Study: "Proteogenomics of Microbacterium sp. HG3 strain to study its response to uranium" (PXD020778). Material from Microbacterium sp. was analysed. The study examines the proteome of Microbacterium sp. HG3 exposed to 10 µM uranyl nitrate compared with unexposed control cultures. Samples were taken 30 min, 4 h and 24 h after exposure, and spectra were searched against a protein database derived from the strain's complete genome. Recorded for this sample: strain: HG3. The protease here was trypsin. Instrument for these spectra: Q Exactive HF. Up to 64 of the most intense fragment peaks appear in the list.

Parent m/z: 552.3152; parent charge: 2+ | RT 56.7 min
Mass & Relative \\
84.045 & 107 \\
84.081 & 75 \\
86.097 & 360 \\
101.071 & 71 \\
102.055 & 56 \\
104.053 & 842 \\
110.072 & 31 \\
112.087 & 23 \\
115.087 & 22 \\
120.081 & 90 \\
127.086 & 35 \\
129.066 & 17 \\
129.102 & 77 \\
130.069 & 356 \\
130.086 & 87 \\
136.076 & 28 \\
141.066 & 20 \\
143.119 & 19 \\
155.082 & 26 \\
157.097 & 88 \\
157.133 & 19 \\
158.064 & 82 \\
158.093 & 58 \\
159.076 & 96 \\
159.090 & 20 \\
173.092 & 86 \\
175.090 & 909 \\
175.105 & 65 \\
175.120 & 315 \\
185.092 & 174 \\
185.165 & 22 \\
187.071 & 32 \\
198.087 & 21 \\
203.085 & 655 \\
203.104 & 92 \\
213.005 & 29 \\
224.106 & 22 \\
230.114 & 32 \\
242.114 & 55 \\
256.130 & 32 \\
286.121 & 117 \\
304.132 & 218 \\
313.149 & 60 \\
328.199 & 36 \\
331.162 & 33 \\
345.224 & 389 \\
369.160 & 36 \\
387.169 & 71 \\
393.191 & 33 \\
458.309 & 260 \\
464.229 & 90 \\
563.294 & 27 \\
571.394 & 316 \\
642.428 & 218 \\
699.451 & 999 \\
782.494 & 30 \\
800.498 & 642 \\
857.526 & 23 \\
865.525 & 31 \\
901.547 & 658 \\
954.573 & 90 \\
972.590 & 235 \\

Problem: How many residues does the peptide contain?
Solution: A total of 11 residues.

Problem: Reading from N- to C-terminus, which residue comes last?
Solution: Arginine, R.

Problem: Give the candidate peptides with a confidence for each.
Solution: MATTGALIGLR, probability 99%

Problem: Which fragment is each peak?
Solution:
m/z 86.097: Imm-L/I
m/z 101.071: GA-CO internal
m/z 104.053: Imm-M
m/z 112.087: Imm-R-NH3
m/z 129.066: GA internal
m/z 141.066: TG-H2O internal
m/z 155.082: AT-H2O internal
m/z 158.093: y1-NH3
m/z 159.076: TG internal
m/z 173.092: AT internal
m/z 175.090: a2
m/z 175.120: y1
m/z 185.092: TT-H2O internal
m/z 203.085: b2
m/z 203.104: TT internal
m/z 230.114: TGA internal
m/z 286.121: b3-H2O
m/z 304.132: b3
m/z 328.199: y3-NH3
m/z 331.162: ATTG internal
m/z 345.224: y3
m/z 387.169: b4-H2O
m/z 458.309: y4
m/z 571.394: y5
m/z 642.428: y6
m/z 699.451: y7
m/z 782.494: y8-H2O
m/z 800.498: y8
m/z 901.547: y9
m/z 954.573: y10-H2O
m/z 972.590: y10

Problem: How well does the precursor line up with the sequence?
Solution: The deviation from the calculated m/z of 552.3157 is -0.9 ppm.

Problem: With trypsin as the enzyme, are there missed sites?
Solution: Missed sites: 0.

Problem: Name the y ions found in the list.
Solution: y1, y3, y4, y5, y6, y7, y8, y9 and y10.